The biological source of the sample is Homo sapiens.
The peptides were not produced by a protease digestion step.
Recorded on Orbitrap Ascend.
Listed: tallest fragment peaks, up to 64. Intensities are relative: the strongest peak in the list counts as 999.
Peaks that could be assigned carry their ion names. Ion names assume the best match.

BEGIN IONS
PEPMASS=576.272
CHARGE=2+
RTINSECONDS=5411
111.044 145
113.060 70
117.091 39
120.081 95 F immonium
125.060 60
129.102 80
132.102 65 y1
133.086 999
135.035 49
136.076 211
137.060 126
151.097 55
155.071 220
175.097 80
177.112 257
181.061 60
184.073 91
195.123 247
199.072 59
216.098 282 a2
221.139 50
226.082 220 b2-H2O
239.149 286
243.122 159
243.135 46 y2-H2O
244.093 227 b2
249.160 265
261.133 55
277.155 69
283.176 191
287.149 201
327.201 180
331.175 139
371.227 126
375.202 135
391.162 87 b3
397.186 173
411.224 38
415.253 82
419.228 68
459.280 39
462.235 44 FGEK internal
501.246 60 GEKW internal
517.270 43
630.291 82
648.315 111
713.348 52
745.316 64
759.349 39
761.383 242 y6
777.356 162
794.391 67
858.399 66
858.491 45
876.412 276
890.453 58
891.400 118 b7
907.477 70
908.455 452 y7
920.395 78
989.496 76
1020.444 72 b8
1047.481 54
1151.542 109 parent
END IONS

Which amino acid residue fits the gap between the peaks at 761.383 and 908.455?
A residue mass of 147.068, that of phenylalanine (F), matches the observed gap of 147.072.

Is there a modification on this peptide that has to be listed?
No, none.

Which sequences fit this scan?
- NEFGEKWEL, 99%

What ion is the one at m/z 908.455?
The peak at m/z 908.455 belongs to y7, i.e. the last 7 residues (FGEKWEL), charge 1+.

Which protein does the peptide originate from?
Threonine--tRNA ligase 1, cytoplasmic (TARS1, P26639), residues 524 to 532.

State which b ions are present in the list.
b2, b3, b7 and b8.

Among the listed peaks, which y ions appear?
y1, y6 and y7.